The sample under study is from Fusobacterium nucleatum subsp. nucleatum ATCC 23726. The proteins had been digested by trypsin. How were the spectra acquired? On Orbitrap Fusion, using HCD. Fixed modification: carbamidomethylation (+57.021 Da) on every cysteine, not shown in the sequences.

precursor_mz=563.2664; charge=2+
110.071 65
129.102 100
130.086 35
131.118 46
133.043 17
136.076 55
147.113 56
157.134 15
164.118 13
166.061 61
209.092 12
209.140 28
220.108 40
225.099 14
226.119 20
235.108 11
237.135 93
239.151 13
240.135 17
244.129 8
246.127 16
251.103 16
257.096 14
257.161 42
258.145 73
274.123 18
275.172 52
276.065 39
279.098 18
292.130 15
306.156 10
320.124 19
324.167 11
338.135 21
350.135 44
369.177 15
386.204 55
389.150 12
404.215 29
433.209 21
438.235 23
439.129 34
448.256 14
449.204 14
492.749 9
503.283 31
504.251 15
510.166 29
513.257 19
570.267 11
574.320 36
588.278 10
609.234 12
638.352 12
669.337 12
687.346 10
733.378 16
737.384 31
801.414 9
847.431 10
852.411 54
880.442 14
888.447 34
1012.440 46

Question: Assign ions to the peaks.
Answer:
147.113: y1
275.172: y2
404.215: y3
503.283: y4
574.320: y5
737.384: y6
852.411: y7
1012.440: y8
274.123: b2
389.150: b3
129.102: y1-H2O
130.086: y1-NH3
257.161: y2-H2O
258.145: y2-NH3
386.204: y3-H2O
246.127: a2
350.135: DYA internal
439.129: CDY internal
449.204: DYAV internal
510.166: CDYA internal
133.043: Imm-C(cam)
136.076: Imm-Y

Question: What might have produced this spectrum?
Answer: ICDYAVEQK - 0.99
Another precursor seems to contribute: VHSYSLYQK/2 at m/z 562.79, with b2 237.135, b3 324.167, y3 438.235, y5 638.352, b6 687.346, y6 801.414, y7 888.447